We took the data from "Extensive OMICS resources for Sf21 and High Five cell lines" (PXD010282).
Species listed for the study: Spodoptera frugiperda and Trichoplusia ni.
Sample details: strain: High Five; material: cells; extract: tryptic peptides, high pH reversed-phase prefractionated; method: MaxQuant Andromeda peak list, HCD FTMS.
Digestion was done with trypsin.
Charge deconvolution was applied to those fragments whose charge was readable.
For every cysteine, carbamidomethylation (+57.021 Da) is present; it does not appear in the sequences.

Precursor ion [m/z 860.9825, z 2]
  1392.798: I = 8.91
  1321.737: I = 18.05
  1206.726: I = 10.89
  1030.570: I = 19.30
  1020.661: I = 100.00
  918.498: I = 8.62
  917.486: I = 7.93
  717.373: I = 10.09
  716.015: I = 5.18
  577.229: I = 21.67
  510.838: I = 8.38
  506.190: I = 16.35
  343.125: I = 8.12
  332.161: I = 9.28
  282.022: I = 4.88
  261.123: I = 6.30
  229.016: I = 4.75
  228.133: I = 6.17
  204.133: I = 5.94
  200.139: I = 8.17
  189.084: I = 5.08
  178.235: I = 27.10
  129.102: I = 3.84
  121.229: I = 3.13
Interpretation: NLTADGEPPVINLVLR [fairly high, 90%]
Elemental formula: C76H129N21O24
Intensity explained: 49%
Bond coverage: 5 of 15
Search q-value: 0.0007
Protein's organism: Trichoplusia ni
Order not shown by the fragments: N1-L2, G6-E7, P8-R16
Interpreted peaks: a2+ (200.139), b2+ (228.133), y9++ (510.838), y9+ (1020.661), y11+ (1206.726), y12+ (1321.737), y13+ (1392.798)